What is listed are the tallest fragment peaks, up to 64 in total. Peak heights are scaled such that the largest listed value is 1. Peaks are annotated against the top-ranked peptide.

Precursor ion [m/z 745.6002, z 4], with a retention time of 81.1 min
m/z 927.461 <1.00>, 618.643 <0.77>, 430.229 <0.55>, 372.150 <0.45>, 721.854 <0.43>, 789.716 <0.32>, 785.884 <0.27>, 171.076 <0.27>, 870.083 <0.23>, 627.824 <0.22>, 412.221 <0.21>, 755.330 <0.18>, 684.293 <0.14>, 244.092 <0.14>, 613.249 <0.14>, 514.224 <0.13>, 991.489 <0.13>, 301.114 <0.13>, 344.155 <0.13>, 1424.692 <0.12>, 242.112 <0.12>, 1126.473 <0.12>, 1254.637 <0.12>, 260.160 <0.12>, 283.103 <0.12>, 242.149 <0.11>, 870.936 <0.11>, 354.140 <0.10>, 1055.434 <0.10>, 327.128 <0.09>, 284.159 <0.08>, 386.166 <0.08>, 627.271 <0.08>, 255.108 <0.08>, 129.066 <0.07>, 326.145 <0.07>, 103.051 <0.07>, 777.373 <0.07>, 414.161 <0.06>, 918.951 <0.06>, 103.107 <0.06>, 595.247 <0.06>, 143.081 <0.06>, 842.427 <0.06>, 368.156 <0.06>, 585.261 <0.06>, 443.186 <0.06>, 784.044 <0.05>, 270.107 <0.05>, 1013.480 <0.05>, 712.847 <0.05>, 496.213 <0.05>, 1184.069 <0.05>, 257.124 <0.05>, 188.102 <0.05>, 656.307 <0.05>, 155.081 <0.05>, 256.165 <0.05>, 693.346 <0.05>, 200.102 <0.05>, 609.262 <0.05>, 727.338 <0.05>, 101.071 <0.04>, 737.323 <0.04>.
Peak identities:
260.160: y_2
430.229: y_4
1254.637: y_13
627.824: y_13++
693.346: y_14++
721.854: y_15++
785.884: y_16++
842.427: y_17++
870.936: y_18++
927.461: y_19++
618.643: y_19+++
991.489: y_21++
1184.069: y_25++
789.716: y_25+++
870.083: y_28+++
244.092: b_3
301.114: b_4
372.150: b_5
1055.434: b_13
1126.473: b_14
242.149: y_2-H2O
412.221: y_4-H2O
1424.692: y_15-H2O
712.847: y_15-H2O++
777.373: y_16-NH3++
918.951: y_19-NH3++
283.103: b_4-H2O
354.140: b_5-H2O
595.247: b_8-H2O
344.155: a_5
129.066: AG internal
143.081: AA internal
171.076: P(+15.99)G internal
200.102: AGA internal
242.112: GAP(+15.99) internal
257.124: QGA internal
284.159: P(+15.99)GL internal
386.166: P(+15.99)GSQ internal
443.186: P(+15.99)GSQG internal
514.224: P(+15.99)GSQGA internal
101.071: imm Q
Putative IDs:
#1 GDAGAP(+15.99)GAP(+15.99)GSQGAP(+15.99)GLQGMP(+15.99)GERGAAGLP(+15.99)GP(+15.99)K: about even, 40%
Observed mass: 2978.372 Da

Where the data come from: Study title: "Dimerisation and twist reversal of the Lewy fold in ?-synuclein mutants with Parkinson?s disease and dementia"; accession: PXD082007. The sample comes from Homo sapiens. Sample details: material: brain; extract: sarkosyl-insoluble fraction; method: label-free LC-MS/MS, Q Exactive Plus. Proteolytic enzyme: trypsin. Ions fragmented via HCD.